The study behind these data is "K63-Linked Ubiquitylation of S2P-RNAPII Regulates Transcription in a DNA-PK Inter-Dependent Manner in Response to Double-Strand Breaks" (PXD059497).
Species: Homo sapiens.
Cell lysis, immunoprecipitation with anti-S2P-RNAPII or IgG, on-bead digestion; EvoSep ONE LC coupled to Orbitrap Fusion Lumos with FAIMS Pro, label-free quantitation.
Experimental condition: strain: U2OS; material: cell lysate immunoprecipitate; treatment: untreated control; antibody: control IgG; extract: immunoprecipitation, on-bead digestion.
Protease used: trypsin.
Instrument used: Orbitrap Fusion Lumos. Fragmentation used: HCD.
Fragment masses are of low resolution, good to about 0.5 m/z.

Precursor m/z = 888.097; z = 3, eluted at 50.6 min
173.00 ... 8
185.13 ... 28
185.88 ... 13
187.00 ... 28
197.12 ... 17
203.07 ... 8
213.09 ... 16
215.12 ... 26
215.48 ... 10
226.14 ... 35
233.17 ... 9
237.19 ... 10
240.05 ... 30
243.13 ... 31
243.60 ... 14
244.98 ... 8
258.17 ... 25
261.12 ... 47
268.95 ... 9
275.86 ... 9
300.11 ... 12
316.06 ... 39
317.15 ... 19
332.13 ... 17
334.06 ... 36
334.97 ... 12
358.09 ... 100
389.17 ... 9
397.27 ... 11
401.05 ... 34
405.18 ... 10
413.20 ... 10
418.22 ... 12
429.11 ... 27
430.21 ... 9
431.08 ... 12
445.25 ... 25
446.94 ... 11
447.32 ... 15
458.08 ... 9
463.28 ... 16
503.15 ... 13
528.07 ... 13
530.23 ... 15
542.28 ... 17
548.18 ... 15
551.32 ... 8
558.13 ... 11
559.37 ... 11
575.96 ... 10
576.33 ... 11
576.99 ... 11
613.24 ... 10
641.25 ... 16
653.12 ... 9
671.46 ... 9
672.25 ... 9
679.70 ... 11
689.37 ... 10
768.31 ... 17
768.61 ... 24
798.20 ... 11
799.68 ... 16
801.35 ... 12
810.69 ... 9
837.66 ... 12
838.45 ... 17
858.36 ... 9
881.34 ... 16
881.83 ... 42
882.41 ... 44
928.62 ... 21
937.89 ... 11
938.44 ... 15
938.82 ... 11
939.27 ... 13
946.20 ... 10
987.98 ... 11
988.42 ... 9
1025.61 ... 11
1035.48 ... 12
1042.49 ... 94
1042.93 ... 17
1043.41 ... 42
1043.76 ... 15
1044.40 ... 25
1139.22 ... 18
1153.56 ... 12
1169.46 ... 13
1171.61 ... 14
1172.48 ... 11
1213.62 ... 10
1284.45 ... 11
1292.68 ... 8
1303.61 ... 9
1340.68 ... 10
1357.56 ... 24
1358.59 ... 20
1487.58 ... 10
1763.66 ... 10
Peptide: LEDAFIVISDSDGEEPKEENGLQK
P(correct): 99%
Monoisotopic mass: 2661.2657 Da | Share of listed intensity explained: 31% | Source protein: BRCA1-A complex subunit RAP80 (UIMC1, Q96RL1) | Location: 36-59 | Neutral mass: 2661.269 Da
Assigned peaks:
* 445.25 = y4
* 1042.49 = y9
* 1171.61 = y10
* 1357.56 = y12
* 881.83 = y16^2+
* 937.89 = y17^2+
* 243.13 = b2
* 358.09 = b3
* 429.11 = b4
* 576.33 = b5
* 689.37 = b6
* 542.28 = y5-17
* 215.12 = a2
* 548.18 = a5
* 988.42 = b9 or b18^2+
* 1153.56 = y10-18 or y21^2+
* 882.41 = precursor-18^3+
* 430.21 = b4 M+1
* 1358.59 = y12 M+1